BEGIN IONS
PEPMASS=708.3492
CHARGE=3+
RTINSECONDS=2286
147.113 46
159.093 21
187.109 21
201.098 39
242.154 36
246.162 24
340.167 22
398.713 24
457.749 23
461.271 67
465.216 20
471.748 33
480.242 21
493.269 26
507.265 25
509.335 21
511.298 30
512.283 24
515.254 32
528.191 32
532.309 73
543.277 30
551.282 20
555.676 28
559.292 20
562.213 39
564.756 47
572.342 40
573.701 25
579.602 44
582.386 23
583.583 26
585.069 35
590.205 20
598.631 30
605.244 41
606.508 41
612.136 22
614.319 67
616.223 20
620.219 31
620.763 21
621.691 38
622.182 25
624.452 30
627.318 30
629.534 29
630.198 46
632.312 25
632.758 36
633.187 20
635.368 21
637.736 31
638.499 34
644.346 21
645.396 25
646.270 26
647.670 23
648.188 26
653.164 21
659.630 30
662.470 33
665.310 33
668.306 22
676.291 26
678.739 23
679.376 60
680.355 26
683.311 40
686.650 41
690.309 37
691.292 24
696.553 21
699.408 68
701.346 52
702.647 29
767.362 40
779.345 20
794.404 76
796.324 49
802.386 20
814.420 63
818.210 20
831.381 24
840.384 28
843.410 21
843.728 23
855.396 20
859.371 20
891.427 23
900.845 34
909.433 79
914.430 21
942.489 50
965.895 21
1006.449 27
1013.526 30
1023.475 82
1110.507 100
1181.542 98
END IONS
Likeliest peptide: AKEDVASLQASNDDFASQVK (confidence 99%)
Chemical formula: C89H143N25O35
Monoisotopic mass: 2122.0178 Da
Precursor mass error: +3.7 ppm
Bonds covered: 12 of 19
Protein match: Myosin F (TGME49_278870, A0A125YRU2)
Residues: 1050-1069
Organism: Toxoplasma gondii
Precursor neutral mass: 2122.026 Da
Stretches of unproven order: A1-V5, L8-Q9, S17-V19
Assignments:
- 147.113: y1+
- 398.713: b8-H2O++
- 461.271: y4+
- 471.748: b9++
- 507.265: b10++
- 532.309: y5+
- 543.277: b5+
- 614.319: b6+
- 679.376: y6+
- 701.346: b7+
- 794.404: y7+
- 891.427: y8-H2O+
- 909.433: y8+
- 942.489: b9+
- 1006.449: y9-NH3+
- 1013.526: b10+
- 1023.475: y9+
- 1110.507: y10+
- 1181.542: y11+

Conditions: Sampled organism(s): Toxoplasma gondii ME49. Experimental condition: extract: streptavidin enrichment of biotinylated proteins, in-gel tryptic digest. Proteolysis: trypsin.